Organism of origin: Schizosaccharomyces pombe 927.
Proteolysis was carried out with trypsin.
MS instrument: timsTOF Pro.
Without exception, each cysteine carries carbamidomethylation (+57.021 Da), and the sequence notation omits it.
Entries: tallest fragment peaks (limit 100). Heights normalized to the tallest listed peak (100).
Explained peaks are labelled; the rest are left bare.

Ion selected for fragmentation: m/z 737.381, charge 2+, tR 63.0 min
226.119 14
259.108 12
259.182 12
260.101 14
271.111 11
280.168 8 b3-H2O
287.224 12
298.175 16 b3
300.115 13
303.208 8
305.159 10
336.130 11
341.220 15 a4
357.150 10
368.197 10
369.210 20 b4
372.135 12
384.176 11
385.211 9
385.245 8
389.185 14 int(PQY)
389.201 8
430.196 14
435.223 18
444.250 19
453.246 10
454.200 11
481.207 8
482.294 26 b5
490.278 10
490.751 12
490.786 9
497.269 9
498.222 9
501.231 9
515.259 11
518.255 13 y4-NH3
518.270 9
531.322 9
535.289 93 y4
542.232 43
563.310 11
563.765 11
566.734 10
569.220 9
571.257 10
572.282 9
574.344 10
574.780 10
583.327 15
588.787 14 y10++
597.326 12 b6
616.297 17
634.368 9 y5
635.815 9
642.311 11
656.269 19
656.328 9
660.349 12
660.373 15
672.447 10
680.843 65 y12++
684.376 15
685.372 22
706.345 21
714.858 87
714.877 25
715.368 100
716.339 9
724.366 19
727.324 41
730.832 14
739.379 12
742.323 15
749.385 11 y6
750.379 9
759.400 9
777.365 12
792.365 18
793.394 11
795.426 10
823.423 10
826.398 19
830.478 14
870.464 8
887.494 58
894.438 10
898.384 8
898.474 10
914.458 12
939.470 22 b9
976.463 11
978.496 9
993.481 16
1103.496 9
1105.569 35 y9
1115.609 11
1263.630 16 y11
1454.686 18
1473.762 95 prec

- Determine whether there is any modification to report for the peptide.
  The answer is no.

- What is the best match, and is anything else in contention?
  LPSALDQDVPQYK, secure

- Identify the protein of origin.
  E3 ubiquitin-protein ligase pub3 (pub3, O14326), residues 397 to 409.

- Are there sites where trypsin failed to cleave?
  Missed cleavages: none.

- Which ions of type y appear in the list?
  y4, y5, y6, y9, y10, y11 and y12.